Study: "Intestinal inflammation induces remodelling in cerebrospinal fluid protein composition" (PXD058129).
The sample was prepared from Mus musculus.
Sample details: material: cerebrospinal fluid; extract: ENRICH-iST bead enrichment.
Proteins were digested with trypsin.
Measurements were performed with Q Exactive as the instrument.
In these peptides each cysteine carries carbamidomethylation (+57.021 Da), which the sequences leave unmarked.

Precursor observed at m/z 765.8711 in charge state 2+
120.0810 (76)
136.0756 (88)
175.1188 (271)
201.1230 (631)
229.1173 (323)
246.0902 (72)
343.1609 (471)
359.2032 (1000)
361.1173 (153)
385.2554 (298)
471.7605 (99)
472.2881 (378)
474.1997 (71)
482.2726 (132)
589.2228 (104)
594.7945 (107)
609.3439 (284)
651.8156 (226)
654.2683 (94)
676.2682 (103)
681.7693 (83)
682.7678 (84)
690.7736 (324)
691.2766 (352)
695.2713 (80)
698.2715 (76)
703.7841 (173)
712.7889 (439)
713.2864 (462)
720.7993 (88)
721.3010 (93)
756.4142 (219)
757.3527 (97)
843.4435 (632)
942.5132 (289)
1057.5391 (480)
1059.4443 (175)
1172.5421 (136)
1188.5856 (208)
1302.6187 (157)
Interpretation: DLNMDVSFHLPSR
P(correct): 99%
Close rivals: -
Mods: none | Formula: C66H103N19O21S | Calculated monoisotopic mass: 1529.7297 Da | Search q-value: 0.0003 | Protein match: Complement C3 (C3, P01027) | Position in protein: 1291-1303 | Protein's organism: Mus musculus | Stretches of unproven order: D1-L2, P11-S12
Fragment annotation: y3 = 359.2032 | y7 = 843.4435 | a2 = 201.1230 | y9 = 1057.5391 | b3 = 343.1609 | y4 = 472.2881 | b2 = 229.1173 | y8 = 942.5132 | y5 = 609.3439 | y1 = 175.1188 | y11 2+ = 651.8156 | y6 = 756.4142 | y10 = 1188.5856 | b9 = 1059.4443 | y11 = 1302.6187 | internal-NMD = 361.1173 | b10 = 1172.5421 | y10 2+ = 594.7945 | b5 = 589.2228 | y8 2+ = 471.7605 | parent-NH3 2+ = 757.3527 | immonium F = 120.0810 | internal-NM = 246.0902 | b4 = 474.1997